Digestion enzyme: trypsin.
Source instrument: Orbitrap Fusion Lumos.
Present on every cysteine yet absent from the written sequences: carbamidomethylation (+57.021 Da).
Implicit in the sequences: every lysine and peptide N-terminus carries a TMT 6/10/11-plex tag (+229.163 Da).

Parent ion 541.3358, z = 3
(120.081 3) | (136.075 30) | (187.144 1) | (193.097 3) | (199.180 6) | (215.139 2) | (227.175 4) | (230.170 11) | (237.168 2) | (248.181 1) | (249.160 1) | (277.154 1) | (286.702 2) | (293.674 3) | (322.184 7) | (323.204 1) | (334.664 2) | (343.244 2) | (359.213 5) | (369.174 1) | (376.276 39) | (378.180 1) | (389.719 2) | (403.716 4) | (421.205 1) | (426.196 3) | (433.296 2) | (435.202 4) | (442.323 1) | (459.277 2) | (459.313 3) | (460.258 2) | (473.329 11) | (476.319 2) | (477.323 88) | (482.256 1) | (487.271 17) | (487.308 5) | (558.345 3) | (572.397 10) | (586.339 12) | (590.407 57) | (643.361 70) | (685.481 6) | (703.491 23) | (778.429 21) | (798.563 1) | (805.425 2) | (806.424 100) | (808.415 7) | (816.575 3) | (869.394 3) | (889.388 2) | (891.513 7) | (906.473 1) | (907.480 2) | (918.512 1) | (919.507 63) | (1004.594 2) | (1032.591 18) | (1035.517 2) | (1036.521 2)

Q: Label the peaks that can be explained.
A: 376.276 y(1) +K | 477.323 y(2) +T | 590.407 y(3) +L | 703.491 y(4) +L | 816.575 y(5) +L | 359.213 b(1) +E | 487.271 b(2) +Q | 586.339 b(3) +V | 643.361 b(4) +G | 806.424 b(5) +Y | 919.507 b(6) +L | 1032.591 b(7) +L | 459.313 y(2)-H2O | 572.397 y(3)-H2O | 286.702 y(3)-H2O++ | 685.481 y(4)-H2O | 343.244 y(4)-H2O++ | 798.563 y(5)-H2O | 459.277 a(2) | 558.345 a(3) | 778.429 a(5) | 891.513 a(6) | 1004.594 a(7) | 187.144 internal LT-CO | 199.180 internal LL-CO | 215.139 internal LT | 227.175 internal LL | 249.160 internal YL-CO | 277.154 internal YL | 136.075 immonium Y | 230.170 cleaved tag

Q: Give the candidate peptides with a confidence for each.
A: EQVGYLLLTK
Conf.: confident, 99%

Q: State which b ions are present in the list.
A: b1, b2, b3, b4, b5, b6 and b7.

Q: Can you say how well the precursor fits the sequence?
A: From the calculated m/z, 541.3358, an error of 0.0 ppm follows.

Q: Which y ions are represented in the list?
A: y1, y2, y3, y4 and y5.